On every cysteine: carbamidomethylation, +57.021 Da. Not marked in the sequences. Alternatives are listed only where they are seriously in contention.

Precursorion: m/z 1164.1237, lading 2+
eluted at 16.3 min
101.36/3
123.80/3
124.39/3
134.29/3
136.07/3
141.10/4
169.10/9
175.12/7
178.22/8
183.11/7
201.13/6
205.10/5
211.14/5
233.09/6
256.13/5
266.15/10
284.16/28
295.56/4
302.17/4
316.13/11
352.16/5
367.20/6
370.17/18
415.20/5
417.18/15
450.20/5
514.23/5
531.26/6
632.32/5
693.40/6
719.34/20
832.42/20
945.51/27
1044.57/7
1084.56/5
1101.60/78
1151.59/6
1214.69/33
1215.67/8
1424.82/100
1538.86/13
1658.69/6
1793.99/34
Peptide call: VTTMTPASNPIIGVLLSTQNNR [0.99]
Modified residues: none | Molecular formula: C99H171N29O33S | Monoisotopic mass: 2326.2315 Da | Matched intensity: 82% | Precursor neutral mass: 2326.233 Da | Order not shown by the fragments: V1-T2, M4-T5, P6-S8, P10-I11, Q19-N21
Peaks accounted for: 1424.82 (y13) | 1101.60 (y10) | 1793.99 (y17) | 1214.69 (y11) | 284.16 (b3-H2O) | 945.51 (y8) | 832.42 (y7) | 719.34 (y6) | 370.17 (int(PASN)) | 1538.86 (y14) | 169.10 (int(PA)) | 1044.57 (y9) | 183.11 (b2-H2O) | 175.12 (y1) | 233.09 (int(TM)) | 531.26 (y4) | 201.13 (b2) | 256.13 (int(PAS)) | 415.20 (b4-H2O) | 514.23 (y4-NH3) | 632.32 (y5) | 1084.56 (y10-NH3) | 211.14 (int(PI)) | 205.10 (int(TM-CO)) | 302.17 (b3) | 141.10 (int(PA-CO))

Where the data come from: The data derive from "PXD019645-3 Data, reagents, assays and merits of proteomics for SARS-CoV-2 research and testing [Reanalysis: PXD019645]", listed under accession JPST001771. Conditions of this sample: material: cells. The protease used was trypsin. The mass spectrometer was Orbitrap Fusion Lumos.